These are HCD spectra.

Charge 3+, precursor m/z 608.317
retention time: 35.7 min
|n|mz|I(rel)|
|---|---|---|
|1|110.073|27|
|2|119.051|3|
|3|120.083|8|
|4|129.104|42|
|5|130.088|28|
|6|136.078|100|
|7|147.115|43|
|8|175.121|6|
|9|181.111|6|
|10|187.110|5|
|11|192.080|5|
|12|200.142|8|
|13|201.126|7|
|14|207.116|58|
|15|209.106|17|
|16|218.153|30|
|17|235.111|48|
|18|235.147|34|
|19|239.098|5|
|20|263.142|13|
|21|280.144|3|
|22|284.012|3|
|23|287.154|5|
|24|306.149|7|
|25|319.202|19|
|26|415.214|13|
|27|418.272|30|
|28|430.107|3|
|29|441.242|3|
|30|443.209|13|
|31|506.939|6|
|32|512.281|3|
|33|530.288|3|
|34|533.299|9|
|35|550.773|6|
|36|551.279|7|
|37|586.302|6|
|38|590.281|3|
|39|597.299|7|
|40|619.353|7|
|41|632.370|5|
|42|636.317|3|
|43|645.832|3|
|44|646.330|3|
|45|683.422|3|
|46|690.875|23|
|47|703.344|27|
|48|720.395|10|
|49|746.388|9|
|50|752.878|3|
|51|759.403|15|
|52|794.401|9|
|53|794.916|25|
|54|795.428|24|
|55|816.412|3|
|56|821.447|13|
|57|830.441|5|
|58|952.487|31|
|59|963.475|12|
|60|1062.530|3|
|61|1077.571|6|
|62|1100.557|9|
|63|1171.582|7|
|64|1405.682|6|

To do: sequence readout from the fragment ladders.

Converting the precursor at m/z 608.317 (3+) to neutral mass gives 1821.929 Da.

y ions: C-terminus first, starting mass water plus a proton (19.018):
y1 147.115: +128.097 = K
y2 218.153: +71.038 = A
y3 319.202: +101.049 = T
y4 418.272: +99.070 = V
y5 533.299: +115.027 = D
y6 632.370: +99.071 = V
y7 795.428: +163.058 = Y
y 1077.571: +282.143 = an open gap
End of the y ladder to MH+: 745.37 = an open gap

b series, N-terminal end first, starting from the mass of a proton (1.007):
b2 235.111: +234.104 = a mass that would fit A + Y, or F + S, or H + P
b3 306.149: +71.038 = A
b4 443.209: +137.060 = H
b5 590.281: +147.072 = F
b6 746.388: +156.107 = R
b 1405.682: +659.294 = an open gap

The steps fix <234.104>AHFR<282.143>YVDVTAK, where a mass stands for residues that they leave open.

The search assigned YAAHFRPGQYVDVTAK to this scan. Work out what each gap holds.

YA accounts for the 234.104 gap (calc. 234.100).
PGQ accounts for the 282.143 gap (calc. 282.133).
Whole peptide: calculated 1821.916 Da, measured 1821.929.

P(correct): 0.99
Matched peaks:
147.115 → y1
218.153 → y2
319.202 → y3
418.272 → y4
533.299 → y5
632.370 → y6
795.428 → y7
1077.571 → y10
690.875 → y12++
759.403 → y13++
794.916 → y14++
830.441 → y15++
235.111 → b2
306.149 → b3
443.209 → b4
590.281 → b5
746.388 → b6
645.832 → b11++
1405.682 → b12
703.344 → b12++
752.878 → b13++
129.104 → y1-H2O
130.088 → y1-NH3
200.142 → y2-H2O
201.126 → y2-NH3
530.288 → y10-H2O++
821.447 → y15-H2O++
794.401 → b14-H2O++
207.116 → a2
415.214 → a4
181.111 → AH-CO internal
209.106 → AH internal
235.147 → YV-CO internal
263.142 → YV internal
280.144 → AAH internal
441.242 → HFR internal
512.281 → AHFR internal
110.073 → immonium H
120.083 → immonium F
136.078 → immonium Y
646.330 → b11++ isotope